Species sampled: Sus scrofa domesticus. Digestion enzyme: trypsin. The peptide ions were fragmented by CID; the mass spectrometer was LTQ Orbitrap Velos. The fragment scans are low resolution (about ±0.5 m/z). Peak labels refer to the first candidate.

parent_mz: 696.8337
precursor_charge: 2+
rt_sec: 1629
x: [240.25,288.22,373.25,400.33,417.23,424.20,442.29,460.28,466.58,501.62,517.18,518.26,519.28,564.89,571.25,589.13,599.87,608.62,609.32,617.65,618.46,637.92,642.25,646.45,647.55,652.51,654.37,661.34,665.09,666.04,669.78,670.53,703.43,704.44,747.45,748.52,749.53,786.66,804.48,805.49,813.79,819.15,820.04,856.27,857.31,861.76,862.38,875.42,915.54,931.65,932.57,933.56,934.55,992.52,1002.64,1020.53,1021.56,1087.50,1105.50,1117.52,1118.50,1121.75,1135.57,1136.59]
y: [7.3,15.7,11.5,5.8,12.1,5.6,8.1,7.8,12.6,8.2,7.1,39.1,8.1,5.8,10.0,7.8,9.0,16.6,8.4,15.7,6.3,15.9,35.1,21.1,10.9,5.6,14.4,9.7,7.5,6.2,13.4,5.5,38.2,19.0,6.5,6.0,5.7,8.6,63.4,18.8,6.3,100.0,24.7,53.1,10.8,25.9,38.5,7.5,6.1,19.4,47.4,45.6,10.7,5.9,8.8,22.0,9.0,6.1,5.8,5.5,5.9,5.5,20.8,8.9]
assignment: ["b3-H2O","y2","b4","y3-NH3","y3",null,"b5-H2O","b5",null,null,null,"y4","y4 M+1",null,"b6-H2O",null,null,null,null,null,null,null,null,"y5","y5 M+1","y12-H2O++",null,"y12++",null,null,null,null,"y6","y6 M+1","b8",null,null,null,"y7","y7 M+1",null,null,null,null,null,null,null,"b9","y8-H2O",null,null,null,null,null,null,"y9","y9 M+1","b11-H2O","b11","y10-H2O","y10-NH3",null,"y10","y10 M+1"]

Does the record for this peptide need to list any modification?
None.

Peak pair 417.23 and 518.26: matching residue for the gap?
The gap comes to 101.03. The residue that fits is threonine (T), residue mass 101.05.

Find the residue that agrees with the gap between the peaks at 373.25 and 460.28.
The match is serine (S): gap 87.03, residue mass 87.03.

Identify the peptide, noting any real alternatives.
ASVDSETGQTEIR (prob. 0.99)

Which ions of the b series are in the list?
b4, b5, b8, b9 and b11.

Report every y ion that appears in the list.
y2, y3, y4, y5, y6, y7, y9, y10 and y12.

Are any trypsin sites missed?
No site was missed.